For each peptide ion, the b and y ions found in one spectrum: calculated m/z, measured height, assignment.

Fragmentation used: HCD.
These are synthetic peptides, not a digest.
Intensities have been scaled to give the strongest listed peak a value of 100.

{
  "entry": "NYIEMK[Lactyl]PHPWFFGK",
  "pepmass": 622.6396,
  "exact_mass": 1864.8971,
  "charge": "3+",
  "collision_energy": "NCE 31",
  "ms2": [[1015.515, 100, "y8"], [781.403, 96, "y6"], [278.114, 56, "b2"], [204.134, 51, "y2"], [391.198, 38, "b3"], [391.205, 38, "y6(2+)"], [351.203, 29, "y3"], [608.319, 25, "y9(2+)"], [738.361, 24, "y11(2+)"], [147.113, 23, "y1"], [794.903, 22, "y12(2+)"], [498.271, 18, "y4"], [673.839, 18, "y10(2+)"], [918.462, 12, "y7"], [508.261, 11, "y8(2+)"], [1346.671, 11, "y10"], [684.350, 10, "y5"], [459.735, 9, "y7(2+)"], [1215.631, 6, "y9"], [876.434, 2, "y13(2+)"], [520.240, 2, "b4"], [1475.714, 1, "y11"], [1182.561, 1, "b9"], [426.202, 1, "b6(2+)"]]
}

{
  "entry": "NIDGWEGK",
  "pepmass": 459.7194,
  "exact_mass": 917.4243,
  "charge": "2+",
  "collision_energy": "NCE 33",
  "ms2": [[691.305, 100, "y6"], [204.134, 64, "y2"], [147.113, 51, "y1"], [333.177, 37, "y3"], [576.278, 25, "y5"], [228.134, 15, "b2"], [519.256, 12, "y4"], [804.389, 6, "y7"]]
}

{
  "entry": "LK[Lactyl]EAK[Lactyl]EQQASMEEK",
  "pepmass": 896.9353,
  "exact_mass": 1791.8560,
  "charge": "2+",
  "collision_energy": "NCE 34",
  "ms2": [[314.207, 100, "b2"], [1479.663, 58, "y12"], [1079.467, 47, "y9"], [623.271, 43, "y5"], [443.250, 40, "b3"], [694.308, 40, "y6"], [1350.621, 39, "y11"], [1279.583, 30, "y10"], [147.113, 27, "y1"], [950.425, 23, "y8"], [276.155, 20, "y2"], [405.198, 14, "y3"], [514.287, 14, "b4"], [536.238, 14, "y4"], [822.366, 13, "y7"]]
}

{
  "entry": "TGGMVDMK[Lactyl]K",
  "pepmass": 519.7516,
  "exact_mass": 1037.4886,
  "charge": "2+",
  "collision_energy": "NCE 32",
  "ms2": [[216.098, 100, "b3"], [692.365, 90, "y5"], [593.296, 88, "y4"], [159.076, 71, "b2"], [147.113, 56, "y1"], [880.427, 50, "y7"], [937.448, 46, "y8"], [347.229, 45, "y2"], [478.269, 26, "y3"], [823.405, 17, "y6"], [347.138, 13, "b4"], [446.207, 6, "b5"], [346.686, 3, "y5(2+)"], [469.228, 3, "y8(2+)"], [892.390, 2, "b8"], [440.717, 1, "y7(2+)"], [561.234, 1, "b6"]]
}

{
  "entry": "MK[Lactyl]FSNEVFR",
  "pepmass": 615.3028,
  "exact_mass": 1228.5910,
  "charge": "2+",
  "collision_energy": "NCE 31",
  "ms2": [[898.442, 100, "y7"], [332.164, 38, "b2"], [175.119, 34, "y1"], [751.373, 27, "y6"], [322.187, 10, "y2"], [664.341, 9, "y5"], [550.298, 9, "y4"], [1098.558, 9, "y8"], [421.256, 5, "y3"], [479.232, 4, "b3"], [549.783, 4, "y8(2+)"], [405.179, 1, "b6(2+)"], [809.350, 1, "b6"], [376.190, 1, "y6(2+)"], [680.307, 1, "b5"]]
}

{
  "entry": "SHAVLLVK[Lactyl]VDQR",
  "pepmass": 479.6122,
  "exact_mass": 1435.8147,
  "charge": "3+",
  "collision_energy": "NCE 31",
  "ms2": [[175.119, 100, "y1"], [303.178, 91, "y2"], [517.273, 75, "y4"], [717.389, 56, "y5"], [621.372, 56, "b6"], [508.288, 49, "b5"], [395.204, 40, "b4"], [418.204, 40, "y3"], [816.457, 26, "y6"], [720.440, 13, "b7"], [296.135, 12, "b3"], [225.098, 8, "b2"], [920.556, 5, "b8"], [606.869, 4, "y10(2+)"], [254.648, 4, "b5(2+)"], [675.399, 1, "y11(2+)"], [259.140, 1, "y4(2+)"]]
}

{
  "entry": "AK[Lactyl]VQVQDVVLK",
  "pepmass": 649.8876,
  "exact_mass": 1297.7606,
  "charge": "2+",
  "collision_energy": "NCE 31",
  "ms2": [[272.160, 100, "b2"], [1027.615, 68, "y9"], [928.546, 46, "y8"], [371.229, 24, "b3"], [147.113, 22, "y1"], [800.488, 21, "y7"], [701.419, 16, "y6"], [260.197, 11, "y2"], [359.265, 8, "y3"], [573.361, 8, "y5"], [940.510, 6, "b8"], [458.334, 5, "y4"], [499.287, 2, "b4"], [1039.578, 1, "b9"], [841.441, 1, "b7"]]
}

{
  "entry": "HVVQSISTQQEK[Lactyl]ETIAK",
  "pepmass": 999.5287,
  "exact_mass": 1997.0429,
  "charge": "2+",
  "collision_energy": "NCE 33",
  "ms2": [[237.135, 100, "b2"], [336.203, 28, "b3"], [464.262, 19, "b4"], [218.150, 19, "y2"], [664.378, 15, "b6"], [432.282, 15, "y4"], [1334.680, 14, "y11"], [551.294, 10, "b5"], [147.113, 9, "y1"], [1761.923, 9, "y15"], [761.440, 9, "y6"], [561.324, 9, "y5"], [1534.796, 9, "y13"], [890.483, 7, "y7"], [1566.776, 6, "b13"], [1237.617, 5, "b11"], [1667.823, 5, "b14"], [331.234, 5, "y3"], [1018.542, 5, "y8"], [980.516, 4, "b9"], [1447.764, 4, "y12"], [1247.648, 4, "y10"], [1780.908, 4, "b15"], [852.457, 4, "b8"], [751.410, 3, "b7"]]
}

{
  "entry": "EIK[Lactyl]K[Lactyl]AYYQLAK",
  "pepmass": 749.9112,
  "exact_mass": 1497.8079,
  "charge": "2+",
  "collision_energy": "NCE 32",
  "ms2": [[856.456, 100, "y7"], [147.113, 60, "y1"], [218.150, 58, "y2"], [1056.572, 53, "y8"], [622.356, 43, "y5"], [785.419, 37, "y6"], [443.250, 36, "b3"], [331.234, 31, "y3"], [628.848, 31, "y9(2+)"], [243.134, 25, "b2"], [459.293, 19, "y4"], [1256.688, 18, "y9"], [1040.530, 4, "b7"], [528.790, 3, "y8(2+)"], [643.366, 2, "b4"], [714.403, 2, "b5"], [877.467, 1, "b6"]]
}

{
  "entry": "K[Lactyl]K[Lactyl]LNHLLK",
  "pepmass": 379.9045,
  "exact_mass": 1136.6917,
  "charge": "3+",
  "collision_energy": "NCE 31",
  "ms2": [[147.113, 100, "y1"], [383.216, 84, "b5(2+)"], [469.295, 61, "y7(2+)"], [255.674, 41, "y4(2+)"], [624.383, 39, "y5"], [401.239, 35, "b2"], [765.425, 32, "b5"], [373.281, 30, "y3"], [260.197, 28, "y2"], [439.758, 27, "b6(2+)"], [514.324, 23, "b3"], [510.340, 19, "y4"], [628.366, 18, "b4"], [312.695, 13, "y5(2+)"], [496.300, 10, "b7(2+)"], [201.123, 8, "b2(2+)"], [187.144, 4, "y3(2+)"], [878.509, 4, "b6"], [737.467, 2, "y6"]]
}

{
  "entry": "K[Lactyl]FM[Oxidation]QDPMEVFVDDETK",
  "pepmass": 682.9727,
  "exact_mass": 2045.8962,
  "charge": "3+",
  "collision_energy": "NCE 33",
  "ms2": [[738.313, 100, "b5"], [853.394, 91, "y7"], [706.325, 68, "y6"], [418.186, 54, "b6(2+)"], [607.257, 48, "y5"], [952.462, 33, "y8"], [1095.448, 27, "b8"], [1081.505, 26, "y9"], [369.660, 24, "b5(2+)"], [248.160, 23, "y2"], [966.406, 22, "b7"], [492.230, 22, "y4"], [495.227, 17, "b3"], [835.365, 15, "b6"], [348.192, 12, "b2"], [623.286, 11, "b4"], [377.203, 10, "y3"], [147.113, 9, "y1"], [548.228, 5, "b8(2+)"], [1212.545, 5, "y10"], [1194.517, 3, "b9"], [312.147, 2, "b4(2+)"]]
}

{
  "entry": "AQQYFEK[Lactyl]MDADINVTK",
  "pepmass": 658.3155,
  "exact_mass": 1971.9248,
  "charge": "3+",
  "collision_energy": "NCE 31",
  "ms2": [[875.447, 100, "y8"], [147.113, 99, "y1"], [200.103, 56, "b2"], [1006.487, 45, "y9"], [491.225, 44, "b4"], [689.383, 43, "y6"], [574.356, 42, "y5"], [760.420, 37, "y7"], [248.160, 35, "y2"], [767.336, 30, "b6"], [347.229, 20, "y3"], [461.272, 20, "y4"], [700.295, 13, "b11(2+)"], [484.230, 13, "b7(2+)"], [741.861, 11, "y12(2+)"], [823.393, 11, "y13(2+)"], [967.452, 11, "b7"], [638.293, 8, "b5"], [913.917, 4, "b15(2+)"], [1399.583, 3, "b11"], [603.805, 2, "y10(2+)"], [287.682, 2, "y5(2+)"], [380.714, 1, "y7(2+)"], [1284.557, 1, "b10"]]
}